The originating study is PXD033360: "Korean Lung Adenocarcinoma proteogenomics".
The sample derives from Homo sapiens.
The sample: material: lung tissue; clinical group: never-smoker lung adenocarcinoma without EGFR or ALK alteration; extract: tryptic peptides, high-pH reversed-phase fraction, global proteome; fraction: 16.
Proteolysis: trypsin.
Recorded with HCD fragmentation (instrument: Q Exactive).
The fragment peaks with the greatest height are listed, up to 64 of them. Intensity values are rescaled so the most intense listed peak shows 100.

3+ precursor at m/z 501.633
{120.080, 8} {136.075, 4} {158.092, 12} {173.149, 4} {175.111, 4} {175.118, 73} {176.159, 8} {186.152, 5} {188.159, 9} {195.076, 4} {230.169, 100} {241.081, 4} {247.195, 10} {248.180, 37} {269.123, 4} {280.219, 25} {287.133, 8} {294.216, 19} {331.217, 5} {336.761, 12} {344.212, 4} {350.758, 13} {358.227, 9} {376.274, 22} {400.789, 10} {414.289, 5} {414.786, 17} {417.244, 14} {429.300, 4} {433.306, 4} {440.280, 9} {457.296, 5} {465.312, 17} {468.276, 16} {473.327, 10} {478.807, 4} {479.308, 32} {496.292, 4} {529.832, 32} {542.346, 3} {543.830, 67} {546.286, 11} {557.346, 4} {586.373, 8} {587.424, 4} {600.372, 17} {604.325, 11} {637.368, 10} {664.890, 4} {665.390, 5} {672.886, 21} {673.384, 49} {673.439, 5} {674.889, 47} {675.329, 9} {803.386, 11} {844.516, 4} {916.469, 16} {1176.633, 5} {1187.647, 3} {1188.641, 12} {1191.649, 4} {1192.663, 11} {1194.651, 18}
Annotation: 175.118 = y1+; 417.244 = y3+; 546.286 = y4+; 675.329 = y5+; 803.386 = y6+; 916.469 = y7+; 587.424 = b1+; 294.216 = b1++; 350.758 = b2++; 414.786 = b3++; 479.308 = b4++; 543.830 = b5++; 600.372 = b6++; 664.890 = b7++; 158.092 = y1-NH3+; 287.133 = y2-NH3+; 230.169 = cleaved tag; 665.390 = b7++ M+1
Leading candidate: [+229.1629]-K[+229.1629]LQEELER (high, 90%)
Modified residues: a TMT 6/10/11-plex tag on the N-terminus and a TMT 6/10/11-plex tag on K1
Theoretical neutral mass: 1501.8870 Da
Matched intensity: 46%
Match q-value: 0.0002
Precursor neutral mass: 1501.877 Da
Order not fixed by the main ion series: none